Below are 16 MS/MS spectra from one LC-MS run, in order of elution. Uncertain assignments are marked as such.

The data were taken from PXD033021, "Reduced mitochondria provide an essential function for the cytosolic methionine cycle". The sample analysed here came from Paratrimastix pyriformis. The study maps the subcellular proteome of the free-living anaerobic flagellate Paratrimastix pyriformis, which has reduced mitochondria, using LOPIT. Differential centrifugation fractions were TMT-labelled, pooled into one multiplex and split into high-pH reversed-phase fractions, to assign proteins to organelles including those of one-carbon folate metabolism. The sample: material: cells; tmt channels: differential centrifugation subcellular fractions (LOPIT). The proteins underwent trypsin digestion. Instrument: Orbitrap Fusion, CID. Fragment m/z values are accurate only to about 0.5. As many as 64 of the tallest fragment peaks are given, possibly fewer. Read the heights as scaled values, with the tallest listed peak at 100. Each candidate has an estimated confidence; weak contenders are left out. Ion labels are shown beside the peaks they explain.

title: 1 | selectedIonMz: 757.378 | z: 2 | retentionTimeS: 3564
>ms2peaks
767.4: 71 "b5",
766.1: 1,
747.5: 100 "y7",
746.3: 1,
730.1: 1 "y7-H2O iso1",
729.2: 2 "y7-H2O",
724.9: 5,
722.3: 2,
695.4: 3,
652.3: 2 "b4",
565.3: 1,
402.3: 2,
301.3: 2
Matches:
- (+229.16)-ATYSN(+0.98)PPSYGAR (confidence 0.90)

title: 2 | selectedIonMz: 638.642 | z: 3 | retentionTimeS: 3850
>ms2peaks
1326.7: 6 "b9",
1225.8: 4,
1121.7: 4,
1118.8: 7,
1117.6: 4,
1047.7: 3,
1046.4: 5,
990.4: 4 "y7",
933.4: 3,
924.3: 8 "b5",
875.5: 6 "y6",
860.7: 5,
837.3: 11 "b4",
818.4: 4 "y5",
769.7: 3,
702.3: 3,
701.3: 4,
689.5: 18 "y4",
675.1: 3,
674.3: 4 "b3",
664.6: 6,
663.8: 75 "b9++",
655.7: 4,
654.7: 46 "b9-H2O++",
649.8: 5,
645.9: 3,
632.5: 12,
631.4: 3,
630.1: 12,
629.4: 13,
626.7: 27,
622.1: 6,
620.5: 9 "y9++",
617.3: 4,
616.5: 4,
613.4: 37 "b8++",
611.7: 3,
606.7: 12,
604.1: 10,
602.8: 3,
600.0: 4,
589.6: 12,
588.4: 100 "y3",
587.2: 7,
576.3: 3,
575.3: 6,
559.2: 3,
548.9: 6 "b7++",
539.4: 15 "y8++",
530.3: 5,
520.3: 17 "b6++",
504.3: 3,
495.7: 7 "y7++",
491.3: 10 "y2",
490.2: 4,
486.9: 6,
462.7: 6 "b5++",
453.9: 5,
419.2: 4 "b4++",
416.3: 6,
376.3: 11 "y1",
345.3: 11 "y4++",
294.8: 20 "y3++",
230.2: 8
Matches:
- (+229.16)-HC(+57.02)FYSN(+0.98)GETPDK(+229.16) (confidence 0.99)

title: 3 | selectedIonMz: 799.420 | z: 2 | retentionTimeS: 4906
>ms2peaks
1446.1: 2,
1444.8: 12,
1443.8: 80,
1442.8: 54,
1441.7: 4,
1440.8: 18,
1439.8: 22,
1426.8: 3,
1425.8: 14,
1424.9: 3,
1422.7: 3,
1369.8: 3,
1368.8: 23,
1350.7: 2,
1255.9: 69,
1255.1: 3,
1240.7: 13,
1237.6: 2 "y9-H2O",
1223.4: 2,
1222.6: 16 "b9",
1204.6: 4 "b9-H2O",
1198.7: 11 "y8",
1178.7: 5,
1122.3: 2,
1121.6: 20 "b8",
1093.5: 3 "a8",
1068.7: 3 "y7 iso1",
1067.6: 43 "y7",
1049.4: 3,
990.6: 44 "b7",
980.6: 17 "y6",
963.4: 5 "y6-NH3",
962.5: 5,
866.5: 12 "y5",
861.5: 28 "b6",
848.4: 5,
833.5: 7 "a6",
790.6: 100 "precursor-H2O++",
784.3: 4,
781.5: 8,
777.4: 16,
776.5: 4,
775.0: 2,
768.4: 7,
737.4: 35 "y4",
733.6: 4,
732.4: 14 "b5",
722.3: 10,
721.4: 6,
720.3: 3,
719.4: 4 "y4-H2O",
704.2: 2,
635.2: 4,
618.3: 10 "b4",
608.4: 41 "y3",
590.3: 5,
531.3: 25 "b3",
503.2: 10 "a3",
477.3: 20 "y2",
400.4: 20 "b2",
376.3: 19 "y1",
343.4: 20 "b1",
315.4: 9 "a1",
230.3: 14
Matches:
- (+229.16)-LGMSNEEMTK(+229.16) (confidence 0.99)

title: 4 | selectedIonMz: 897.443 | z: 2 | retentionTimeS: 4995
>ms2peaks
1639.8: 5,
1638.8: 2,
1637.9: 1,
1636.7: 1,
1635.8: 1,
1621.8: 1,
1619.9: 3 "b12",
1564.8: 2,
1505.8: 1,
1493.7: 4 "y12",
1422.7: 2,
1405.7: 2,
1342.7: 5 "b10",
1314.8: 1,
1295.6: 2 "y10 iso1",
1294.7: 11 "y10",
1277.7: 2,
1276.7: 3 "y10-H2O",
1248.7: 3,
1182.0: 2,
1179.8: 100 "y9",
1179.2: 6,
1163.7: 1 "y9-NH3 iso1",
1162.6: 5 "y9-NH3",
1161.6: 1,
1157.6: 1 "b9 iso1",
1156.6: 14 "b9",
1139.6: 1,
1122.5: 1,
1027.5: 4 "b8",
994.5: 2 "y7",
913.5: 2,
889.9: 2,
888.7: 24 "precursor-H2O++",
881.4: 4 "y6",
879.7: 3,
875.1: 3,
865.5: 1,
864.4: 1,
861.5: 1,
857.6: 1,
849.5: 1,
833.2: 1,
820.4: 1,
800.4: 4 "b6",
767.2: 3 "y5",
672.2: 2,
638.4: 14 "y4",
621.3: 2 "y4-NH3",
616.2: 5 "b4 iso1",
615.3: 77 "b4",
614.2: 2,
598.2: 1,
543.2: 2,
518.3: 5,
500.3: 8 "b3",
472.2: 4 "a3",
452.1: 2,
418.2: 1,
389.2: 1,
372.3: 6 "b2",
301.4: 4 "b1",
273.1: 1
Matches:
- (+229.16)-AAQN(+0.98)GQLNEWYNR (confidence 0.99)

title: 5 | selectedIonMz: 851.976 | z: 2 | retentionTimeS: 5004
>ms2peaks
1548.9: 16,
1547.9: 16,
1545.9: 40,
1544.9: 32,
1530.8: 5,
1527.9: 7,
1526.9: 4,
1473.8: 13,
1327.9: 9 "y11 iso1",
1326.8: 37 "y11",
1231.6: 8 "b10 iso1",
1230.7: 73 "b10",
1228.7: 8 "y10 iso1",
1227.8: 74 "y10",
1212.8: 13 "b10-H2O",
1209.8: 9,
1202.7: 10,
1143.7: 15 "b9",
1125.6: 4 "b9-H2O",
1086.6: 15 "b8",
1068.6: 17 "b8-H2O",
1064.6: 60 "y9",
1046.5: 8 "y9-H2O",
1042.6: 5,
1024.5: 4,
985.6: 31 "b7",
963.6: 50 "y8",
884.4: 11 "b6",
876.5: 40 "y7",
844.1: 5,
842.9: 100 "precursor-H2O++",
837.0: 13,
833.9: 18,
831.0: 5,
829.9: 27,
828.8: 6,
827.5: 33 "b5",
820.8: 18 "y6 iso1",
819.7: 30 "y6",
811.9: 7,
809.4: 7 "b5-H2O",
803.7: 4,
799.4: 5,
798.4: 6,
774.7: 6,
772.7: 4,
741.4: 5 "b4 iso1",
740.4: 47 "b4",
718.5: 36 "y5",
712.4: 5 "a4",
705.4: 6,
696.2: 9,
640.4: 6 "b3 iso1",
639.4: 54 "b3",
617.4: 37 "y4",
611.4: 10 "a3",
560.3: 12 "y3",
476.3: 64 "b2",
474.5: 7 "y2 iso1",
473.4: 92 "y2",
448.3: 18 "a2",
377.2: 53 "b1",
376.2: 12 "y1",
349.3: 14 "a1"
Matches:
- (+229.16)-FVYTSGTTGSPK(+229.16) (confidence 0.99)

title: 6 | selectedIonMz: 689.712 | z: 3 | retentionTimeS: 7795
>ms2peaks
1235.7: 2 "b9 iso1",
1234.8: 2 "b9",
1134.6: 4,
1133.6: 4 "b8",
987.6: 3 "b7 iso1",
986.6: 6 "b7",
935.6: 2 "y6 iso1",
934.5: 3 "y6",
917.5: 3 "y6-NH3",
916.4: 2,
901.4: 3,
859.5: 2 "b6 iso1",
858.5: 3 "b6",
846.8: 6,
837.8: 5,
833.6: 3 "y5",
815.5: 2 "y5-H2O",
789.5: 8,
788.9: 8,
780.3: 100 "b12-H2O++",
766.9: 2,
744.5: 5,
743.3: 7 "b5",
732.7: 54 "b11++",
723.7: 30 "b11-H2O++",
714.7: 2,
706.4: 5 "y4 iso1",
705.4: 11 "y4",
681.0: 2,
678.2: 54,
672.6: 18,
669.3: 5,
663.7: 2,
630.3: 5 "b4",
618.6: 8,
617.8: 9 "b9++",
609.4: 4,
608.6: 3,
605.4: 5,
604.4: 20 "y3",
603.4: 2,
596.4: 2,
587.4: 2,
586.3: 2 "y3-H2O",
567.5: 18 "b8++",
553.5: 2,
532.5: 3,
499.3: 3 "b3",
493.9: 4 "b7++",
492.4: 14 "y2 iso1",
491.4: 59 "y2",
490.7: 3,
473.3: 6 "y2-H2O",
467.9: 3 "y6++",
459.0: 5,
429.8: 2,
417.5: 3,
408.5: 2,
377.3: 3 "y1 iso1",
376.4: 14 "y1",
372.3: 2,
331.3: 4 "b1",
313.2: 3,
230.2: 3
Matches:
- (+229.16)-TPAMIN(+0.98)QFTQTLDK(+229.16) (confidence 0.98)

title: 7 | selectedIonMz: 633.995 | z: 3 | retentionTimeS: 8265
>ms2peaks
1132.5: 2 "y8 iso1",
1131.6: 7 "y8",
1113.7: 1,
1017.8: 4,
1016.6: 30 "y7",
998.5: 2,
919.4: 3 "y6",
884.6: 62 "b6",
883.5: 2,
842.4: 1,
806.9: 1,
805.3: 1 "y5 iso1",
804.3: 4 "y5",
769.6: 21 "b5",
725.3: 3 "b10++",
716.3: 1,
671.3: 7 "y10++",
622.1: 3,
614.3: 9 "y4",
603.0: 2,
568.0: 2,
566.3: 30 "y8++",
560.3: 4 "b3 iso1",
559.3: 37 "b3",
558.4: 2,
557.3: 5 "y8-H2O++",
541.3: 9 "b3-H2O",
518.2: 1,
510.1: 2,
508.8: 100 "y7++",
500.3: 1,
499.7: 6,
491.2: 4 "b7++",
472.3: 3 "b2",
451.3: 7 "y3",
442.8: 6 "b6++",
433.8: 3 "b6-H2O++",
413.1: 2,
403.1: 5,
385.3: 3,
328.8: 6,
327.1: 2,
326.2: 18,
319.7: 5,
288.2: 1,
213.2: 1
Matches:
- (+229.16)-ELSPLDPDW(+3.99)YYIR (confidence 0.90)

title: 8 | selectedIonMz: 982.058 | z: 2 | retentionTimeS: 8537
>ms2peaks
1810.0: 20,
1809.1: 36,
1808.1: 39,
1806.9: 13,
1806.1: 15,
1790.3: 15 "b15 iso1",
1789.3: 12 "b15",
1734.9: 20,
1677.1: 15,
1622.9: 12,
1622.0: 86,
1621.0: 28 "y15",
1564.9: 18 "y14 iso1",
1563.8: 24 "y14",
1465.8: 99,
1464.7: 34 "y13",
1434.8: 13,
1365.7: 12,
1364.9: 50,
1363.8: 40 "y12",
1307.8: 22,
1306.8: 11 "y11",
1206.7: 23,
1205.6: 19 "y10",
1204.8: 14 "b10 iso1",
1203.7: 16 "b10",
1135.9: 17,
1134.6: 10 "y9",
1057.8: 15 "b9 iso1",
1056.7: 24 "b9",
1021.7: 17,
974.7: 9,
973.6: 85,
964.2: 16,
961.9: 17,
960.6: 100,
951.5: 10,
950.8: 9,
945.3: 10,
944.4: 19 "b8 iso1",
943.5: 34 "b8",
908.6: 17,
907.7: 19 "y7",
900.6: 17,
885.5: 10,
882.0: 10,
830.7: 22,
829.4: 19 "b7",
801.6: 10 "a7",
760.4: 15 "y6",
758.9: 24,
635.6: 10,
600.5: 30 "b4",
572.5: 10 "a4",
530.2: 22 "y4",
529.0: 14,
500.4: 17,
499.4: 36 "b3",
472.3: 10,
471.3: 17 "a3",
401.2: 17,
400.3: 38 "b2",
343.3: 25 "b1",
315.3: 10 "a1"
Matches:
- (+229.16)-IGVTGTANLFTEEILR (confidence 0.99)

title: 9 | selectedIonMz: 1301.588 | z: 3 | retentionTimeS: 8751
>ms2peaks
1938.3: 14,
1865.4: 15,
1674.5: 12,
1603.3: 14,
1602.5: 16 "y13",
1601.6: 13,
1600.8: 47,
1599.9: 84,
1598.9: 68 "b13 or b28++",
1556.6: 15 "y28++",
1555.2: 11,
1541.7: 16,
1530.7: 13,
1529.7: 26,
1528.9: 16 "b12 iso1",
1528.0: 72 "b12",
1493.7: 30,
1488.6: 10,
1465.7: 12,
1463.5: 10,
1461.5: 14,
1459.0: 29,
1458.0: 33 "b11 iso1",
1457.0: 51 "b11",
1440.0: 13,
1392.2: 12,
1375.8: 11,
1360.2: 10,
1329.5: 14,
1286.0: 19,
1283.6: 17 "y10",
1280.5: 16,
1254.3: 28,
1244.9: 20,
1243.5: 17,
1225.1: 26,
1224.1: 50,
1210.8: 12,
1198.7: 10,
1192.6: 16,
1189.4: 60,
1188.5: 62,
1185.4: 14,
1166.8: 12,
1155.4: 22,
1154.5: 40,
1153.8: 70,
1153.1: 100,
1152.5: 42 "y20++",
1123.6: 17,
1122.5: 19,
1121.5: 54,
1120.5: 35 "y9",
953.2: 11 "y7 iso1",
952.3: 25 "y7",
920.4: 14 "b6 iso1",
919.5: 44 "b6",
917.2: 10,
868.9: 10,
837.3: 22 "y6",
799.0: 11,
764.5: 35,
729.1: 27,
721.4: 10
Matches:
- (+229.16)-C(+57.02)SDQAQPIDLVAAPGAIYEADGM(+15.99)YPADMGC(+57.02)QWR selected as M+1 (confidence 0.75)
- something else (confidence 0.25)

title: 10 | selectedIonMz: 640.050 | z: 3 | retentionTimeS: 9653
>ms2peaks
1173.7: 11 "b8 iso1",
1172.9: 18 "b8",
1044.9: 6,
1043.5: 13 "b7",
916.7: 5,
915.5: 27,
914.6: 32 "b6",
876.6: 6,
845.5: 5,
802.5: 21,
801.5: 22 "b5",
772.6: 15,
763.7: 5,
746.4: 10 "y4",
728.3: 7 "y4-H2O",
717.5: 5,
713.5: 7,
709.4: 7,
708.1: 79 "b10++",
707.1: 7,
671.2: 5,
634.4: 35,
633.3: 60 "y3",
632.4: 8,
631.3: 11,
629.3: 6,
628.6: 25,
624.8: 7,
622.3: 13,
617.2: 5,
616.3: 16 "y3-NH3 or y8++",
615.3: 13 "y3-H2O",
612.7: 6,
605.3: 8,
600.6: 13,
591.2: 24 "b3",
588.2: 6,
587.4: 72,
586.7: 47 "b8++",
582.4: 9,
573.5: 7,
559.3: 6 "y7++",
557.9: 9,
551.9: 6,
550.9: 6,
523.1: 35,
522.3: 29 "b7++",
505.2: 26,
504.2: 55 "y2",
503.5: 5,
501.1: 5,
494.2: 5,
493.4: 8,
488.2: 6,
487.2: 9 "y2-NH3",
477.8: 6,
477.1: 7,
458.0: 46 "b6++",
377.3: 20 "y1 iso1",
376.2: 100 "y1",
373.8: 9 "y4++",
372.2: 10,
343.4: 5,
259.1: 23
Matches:
- (+229.16)-IFTPLLQ(+0.98)ELEQK(+229.16) (confidence 0.95)

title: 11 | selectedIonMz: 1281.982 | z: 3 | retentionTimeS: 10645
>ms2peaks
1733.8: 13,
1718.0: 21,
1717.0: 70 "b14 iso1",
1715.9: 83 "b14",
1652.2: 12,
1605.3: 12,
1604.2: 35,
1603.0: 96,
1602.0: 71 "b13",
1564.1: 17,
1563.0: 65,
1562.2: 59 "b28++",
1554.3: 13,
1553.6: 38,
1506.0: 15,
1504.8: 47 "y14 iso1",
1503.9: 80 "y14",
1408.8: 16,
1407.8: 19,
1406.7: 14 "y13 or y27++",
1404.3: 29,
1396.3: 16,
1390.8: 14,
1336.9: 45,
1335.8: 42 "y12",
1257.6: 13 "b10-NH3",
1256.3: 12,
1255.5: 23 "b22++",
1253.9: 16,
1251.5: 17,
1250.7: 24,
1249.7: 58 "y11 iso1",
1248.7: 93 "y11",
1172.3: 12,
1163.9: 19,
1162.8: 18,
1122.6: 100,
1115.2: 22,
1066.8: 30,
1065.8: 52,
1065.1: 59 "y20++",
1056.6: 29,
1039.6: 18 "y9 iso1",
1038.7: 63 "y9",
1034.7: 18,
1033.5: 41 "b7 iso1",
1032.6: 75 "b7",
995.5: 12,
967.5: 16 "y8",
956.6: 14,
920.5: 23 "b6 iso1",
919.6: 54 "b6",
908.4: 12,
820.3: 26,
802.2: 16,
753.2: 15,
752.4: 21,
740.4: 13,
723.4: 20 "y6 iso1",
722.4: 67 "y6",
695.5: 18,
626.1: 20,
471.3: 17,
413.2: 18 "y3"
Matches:
- (+229.16)-TDC(+57.02)TLVIGANDIVNPDALDNPASPIANMPVIHAW (confidence 0.90)

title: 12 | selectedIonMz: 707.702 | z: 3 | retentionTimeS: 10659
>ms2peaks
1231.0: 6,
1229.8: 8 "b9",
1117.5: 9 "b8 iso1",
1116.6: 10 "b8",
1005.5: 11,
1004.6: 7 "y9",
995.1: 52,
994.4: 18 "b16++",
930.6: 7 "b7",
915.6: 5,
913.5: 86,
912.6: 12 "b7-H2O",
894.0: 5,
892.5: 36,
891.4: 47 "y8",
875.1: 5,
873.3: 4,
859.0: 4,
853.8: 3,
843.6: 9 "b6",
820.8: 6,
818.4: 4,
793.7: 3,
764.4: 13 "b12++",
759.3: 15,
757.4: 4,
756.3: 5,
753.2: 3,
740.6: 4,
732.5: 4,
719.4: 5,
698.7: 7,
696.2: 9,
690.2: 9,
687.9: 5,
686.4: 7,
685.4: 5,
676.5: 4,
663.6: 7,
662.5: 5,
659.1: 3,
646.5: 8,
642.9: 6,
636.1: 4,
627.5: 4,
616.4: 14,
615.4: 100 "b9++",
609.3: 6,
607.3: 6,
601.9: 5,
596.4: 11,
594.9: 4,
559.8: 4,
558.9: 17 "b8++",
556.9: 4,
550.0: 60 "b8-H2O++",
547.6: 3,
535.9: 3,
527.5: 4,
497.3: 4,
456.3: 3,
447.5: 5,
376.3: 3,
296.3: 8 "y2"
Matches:
- (+229.16)-QVADISSWLPEALNAYN selected as M+1 (confidence 0.90)

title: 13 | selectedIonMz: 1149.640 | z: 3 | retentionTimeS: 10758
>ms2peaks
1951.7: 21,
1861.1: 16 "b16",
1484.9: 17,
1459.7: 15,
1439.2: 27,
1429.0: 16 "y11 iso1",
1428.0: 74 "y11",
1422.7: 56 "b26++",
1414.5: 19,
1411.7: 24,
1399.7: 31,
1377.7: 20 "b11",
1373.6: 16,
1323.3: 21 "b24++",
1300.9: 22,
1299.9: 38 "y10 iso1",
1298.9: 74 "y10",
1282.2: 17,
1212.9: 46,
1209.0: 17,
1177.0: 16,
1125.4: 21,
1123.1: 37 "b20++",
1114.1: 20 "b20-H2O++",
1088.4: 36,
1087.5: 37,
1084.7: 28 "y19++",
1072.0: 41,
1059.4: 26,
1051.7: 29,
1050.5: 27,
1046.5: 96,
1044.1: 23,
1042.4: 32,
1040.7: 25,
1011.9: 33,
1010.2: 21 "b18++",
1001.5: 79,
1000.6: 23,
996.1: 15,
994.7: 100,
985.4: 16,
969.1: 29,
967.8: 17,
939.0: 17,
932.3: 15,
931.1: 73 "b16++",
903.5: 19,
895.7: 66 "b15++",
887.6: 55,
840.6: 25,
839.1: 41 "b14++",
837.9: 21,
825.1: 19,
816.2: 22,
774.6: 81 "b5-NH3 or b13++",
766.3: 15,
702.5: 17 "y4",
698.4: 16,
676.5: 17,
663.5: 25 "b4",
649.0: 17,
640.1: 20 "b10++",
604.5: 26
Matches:
- (+229.16)-GFQTQTSEGLVVAEIASAEPLGMVVVLNK(+229.16) selected as M+1 (confidence 0.90)

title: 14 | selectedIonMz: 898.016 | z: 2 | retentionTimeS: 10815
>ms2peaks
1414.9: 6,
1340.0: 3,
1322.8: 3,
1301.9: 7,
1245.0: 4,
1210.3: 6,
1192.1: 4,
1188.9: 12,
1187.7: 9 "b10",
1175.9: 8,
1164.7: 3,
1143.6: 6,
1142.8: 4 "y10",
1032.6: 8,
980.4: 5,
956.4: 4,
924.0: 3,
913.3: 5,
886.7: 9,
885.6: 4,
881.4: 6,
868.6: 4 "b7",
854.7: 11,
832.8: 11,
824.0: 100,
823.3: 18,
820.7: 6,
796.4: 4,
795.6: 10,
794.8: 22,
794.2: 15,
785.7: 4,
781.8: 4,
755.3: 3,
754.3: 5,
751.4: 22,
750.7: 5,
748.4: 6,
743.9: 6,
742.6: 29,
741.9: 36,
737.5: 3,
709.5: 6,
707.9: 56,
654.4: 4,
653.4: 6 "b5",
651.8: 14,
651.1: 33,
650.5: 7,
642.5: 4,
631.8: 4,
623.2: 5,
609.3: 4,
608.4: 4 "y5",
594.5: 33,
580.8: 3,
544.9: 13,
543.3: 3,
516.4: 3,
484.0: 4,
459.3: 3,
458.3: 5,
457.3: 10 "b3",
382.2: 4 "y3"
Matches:
- (+229.16)-AGVPVTNYGVLLSYL (confidence 0.75)
- something else (confidence 0.25)

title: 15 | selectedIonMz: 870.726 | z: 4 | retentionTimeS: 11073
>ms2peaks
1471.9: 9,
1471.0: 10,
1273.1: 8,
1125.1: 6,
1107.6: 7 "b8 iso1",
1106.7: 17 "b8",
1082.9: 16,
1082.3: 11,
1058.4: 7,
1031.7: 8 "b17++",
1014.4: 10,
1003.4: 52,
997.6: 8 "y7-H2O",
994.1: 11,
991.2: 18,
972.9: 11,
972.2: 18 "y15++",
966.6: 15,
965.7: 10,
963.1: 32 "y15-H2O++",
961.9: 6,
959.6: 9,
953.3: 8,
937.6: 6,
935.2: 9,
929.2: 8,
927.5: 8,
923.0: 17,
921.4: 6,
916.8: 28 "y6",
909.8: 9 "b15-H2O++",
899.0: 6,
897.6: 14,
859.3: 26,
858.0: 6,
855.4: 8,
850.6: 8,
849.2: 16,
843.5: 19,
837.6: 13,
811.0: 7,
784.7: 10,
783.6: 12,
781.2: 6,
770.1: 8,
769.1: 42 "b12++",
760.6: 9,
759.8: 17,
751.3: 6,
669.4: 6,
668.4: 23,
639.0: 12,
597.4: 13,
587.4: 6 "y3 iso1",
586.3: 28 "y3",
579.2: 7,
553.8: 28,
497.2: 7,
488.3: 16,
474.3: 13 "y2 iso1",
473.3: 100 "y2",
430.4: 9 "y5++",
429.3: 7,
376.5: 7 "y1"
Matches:
- (+229.16)-YPLMSTALSTNQPTTLLWDTVGC(+57.02)IIPK(+229.16) selected as M+1 (confidence 0.90)

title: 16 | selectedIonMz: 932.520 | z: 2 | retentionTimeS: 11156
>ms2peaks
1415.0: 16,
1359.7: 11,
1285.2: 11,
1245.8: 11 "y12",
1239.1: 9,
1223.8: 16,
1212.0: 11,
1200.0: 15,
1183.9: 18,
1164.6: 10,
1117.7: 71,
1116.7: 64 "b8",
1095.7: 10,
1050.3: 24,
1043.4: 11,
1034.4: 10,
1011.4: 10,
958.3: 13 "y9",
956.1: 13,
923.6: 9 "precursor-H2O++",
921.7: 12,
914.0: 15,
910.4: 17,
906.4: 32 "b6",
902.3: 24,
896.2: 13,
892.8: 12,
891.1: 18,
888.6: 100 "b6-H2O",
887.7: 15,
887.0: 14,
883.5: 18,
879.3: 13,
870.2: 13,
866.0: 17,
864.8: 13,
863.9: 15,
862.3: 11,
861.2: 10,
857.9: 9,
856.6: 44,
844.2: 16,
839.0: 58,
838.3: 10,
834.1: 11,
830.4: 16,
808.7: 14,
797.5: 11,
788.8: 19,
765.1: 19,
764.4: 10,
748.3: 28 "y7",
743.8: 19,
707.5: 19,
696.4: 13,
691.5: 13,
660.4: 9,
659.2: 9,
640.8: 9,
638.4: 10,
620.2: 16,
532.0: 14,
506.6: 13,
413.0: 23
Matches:
- (+229.16)-IYIATDPLPSLDFVA (confidence 0.70)
- something else (confidence 0.30)